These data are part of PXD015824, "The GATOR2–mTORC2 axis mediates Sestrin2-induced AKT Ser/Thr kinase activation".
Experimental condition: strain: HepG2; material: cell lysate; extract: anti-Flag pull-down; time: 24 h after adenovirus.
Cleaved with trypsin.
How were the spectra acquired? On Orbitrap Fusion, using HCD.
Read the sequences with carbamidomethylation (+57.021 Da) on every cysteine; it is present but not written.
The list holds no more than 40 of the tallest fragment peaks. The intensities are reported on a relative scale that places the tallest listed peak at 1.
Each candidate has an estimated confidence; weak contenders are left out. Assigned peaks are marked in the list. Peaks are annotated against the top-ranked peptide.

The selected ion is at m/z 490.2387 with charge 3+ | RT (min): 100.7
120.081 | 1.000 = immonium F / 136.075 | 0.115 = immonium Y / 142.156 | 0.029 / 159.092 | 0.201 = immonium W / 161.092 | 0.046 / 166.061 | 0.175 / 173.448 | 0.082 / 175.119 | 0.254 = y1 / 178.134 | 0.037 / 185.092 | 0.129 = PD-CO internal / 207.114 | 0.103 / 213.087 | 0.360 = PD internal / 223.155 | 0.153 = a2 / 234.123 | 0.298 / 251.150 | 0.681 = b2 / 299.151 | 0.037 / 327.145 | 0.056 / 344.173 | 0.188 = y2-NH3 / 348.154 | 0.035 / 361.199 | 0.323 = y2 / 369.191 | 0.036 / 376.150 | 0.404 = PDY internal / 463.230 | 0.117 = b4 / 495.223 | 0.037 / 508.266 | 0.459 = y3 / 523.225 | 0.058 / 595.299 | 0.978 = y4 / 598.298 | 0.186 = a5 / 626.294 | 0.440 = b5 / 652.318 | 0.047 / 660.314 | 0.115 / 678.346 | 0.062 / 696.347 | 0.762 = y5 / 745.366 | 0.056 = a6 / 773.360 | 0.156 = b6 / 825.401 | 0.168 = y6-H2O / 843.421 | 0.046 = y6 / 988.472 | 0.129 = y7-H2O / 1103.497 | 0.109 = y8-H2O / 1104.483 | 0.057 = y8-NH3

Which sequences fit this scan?
LHPDYFTSFWR
Certainty: high
Not ruled out: none in contention

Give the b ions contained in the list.
b2, b4, b5 and b6.

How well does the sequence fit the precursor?
We calculate m/z 490.2385, so the error is +0.5 ppm.